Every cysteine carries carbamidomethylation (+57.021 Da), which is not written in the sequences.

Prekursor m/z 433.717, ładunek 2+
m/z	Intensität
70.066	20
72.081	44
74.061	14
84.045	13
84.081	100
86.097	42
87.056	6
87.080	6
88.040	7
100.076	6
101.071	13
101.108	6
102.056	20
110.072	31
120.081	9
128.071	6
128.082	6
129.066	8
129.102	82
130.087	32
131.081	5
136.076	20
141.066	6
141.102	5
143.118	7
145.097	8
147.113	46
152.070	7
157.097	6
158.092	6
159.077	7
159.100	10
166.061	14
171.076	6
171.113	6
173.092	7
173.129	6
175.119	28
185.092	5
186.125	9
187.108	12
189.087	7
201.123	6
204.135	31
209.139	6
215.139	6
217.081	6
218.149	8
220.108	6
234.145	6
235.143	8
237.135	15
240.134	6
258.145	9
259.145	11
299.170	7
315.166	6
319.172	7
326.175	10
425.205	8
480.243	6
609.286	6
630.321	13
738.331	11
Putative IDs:
1. KEEFEGK	99%
Modifications: none
Matched intensity: 46%
Cleavages seen: 5 of 6
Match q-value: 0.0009
Source protein: RRM domain-containing protein (hrpu-2, G4SPY0)
Position in protein: 354-360
Protein's organism: Caenorhabditis elegans
Observed mass: 865.419 Da
Ion assignments: 84.045 is imm(E-H2O), 84.081 is imm(K-NH3), 101.108 is a1, 102.056 is imm(E), 120.081 is imm(F), 129.102 is y1-H2O, 130.087 is y1-NH3, 147.113 is y1, 186.125 is y2-H2O, 187.108 is y2-NH3, 204.135 is y2, 240.134 is b2-H2O, 258.145 is b2, 315.166 is y3-H2O, 425.205 is precursor-NH3 2+, 480.243 is y4, 609.286 is y5, 738.331 is y6

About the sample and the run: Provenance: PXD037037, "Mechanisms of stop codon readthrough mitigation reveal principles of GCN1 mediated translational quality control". The study covers Caenorhabditis elegans and Homo sapiens. The proteins were cleaved with trypsin. Measured on Q Exactive HF (HCD).